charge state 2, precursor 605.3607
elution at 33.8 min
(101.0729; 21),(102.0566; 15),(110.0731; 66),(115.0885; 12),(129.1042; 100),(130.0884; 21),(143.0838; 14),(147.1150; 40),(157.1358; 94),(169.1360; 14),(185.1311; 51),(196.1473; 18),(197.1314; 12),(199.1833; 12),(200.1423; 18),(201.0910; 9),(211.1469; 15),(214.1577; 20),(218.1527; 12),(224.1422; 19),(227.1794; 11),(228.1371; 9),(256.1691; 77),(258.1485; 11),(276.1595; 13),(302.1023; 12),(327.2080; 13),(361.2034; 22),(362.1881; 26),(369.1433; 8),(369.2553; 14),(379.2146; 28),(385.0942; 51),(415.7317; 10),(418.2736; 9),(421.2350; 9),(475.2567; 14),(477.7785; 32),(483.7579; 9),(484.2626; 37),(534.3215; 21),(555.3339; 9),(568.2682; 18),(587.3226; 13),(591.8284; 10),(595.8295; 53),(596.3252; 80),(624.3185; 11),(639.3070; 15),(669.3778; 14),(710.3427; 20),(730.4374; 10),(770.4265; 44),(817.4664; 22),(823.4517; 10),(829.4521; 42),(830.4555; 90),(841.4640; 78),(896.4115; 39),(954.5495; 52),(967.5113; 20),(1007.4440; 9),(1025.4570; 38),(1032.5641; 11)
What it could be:
#1 AAILATNHSLAK - 0.99
Modifications: none | Calculated monoisotopic mass: 1208.6877 Da | Bond coverage: 9 of 11 | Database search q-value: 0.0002 | Protein: P-type Ca(2+) transporter (RAK27_10050, A0AAW9K9P9) | Residues: 470-481 | Neutral mass: 1208.707 Da | Order not shown by the fragments: S9-L10
Annotation: y1 +K (147.1150) | y2 +A (218.1527) | y4 +SL (418.2736) | y5 +H (555.3339) | y6 +N (669.3778) | y7 +T (770.4265) | y8 +A (841.4640) | y8(2+) (421.2350) | y9 +L (954.5495) | y9(2+) (477.7785) | y10(2+) +I (534.3215) | b2 +AA (143.0838) | b3 +I (256.1691) | b4 +L (369.2553) | y1-H2O (129.1042) | y1-NH3 (130.0884) | y2-H2O (200.1423) | y8-H2O (823.4517) | a2 (115.0885) | imm H (110.0731)
Probably co-isolated: ALEGEAAYEEK (2+), giving b2 (185.1311) | y2 (276.1595) | y4 (568.2682) | y5 (639.3070) | y6 (710.3427) | y8 (896.4115) | y9 (1025.4570)

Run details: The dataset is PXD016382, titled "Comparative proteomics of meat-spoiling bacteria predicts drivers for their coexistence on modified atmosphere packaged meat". Digestion was done with trypsin. The mass spectrometer used was Q Exactive HF-X, with HCD as the fragmentation method.